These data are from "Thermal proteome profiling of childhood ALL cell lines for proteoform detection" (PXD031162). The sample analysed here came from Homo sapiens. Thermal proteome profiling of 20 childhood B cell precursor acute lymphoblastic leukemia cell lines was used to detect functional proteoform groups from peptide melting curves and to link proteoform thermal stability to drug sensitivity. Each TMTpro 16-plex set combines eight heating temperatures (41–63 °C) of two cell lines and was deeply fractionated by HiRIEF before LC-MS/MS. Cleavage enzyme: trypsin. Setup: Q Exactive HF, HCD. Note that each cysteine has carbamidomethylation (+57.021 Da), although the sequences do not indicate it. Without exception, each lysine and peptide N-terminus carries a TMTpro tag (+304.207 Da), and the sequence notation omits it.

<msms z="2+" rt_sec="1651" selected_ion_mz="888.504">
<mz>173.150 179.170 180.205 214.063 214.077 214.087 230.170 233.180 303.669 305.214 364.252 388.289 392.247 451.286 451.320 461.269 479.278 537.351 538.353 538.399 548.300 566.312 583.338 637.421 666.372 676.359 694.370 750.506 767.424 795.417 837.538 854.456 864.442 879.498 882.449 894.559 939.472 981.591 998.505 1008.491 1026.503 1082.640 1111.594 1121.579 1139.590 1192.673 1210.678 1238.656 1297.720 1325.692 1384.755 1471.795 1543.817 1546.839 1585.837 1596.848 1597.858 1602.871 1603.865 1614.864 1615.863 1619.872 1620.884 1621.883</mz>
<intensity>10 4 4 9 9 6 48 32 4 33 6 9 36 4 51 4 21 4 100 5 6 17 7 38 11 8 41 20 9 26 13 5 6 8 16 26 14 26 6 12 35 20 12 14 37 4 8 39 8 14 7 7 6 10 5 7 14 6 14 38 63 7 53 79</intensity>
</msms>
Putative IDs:
- SSSQTSGSLVSK	high, 99%
Modified residues: only the fixed ones
Elemental formula: C62[13C]14H132N16[15N]4O27
Backbone bonds with an ion: 11 of 11
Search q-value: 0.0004
Protein: CDKN2A-interacting protein (CDKN2AIP, Q9NXV6)
Protein's organism: Homo sapiens
Precursor neutral mass: 1774.993 Da
Peak assignments:
451.320,y1+
538.353,y2+
637.421,y3+
750.506,y4+
837.538,y5+
894.559,y6+
981.591,y7+
1082.640,y8+
1297.720,y10+
1384.755,y11+
392.247,b1+
479.278,b2+
566.312,b3+
694.370,b4+
795.417,b5+
882.449,b6+
939.472,b7+
1026.503,b8+
1139.590,b9+
1238.656,b10+
1325.692,b11+
461.269,b2-H2O+
548.300,b3-H2O+
676.359,b4-H2O+
864.442,b6-H2O+
1008.491,b8-H2O+
1121.579,b9-H2O+
364.252,a1+
451.286,a2+
666.372,a4+
767.424,a5+
854.456,a6+
998.505,a8+
1111.594,a9+
879.498,precursor-H2O++
305.214,intact tag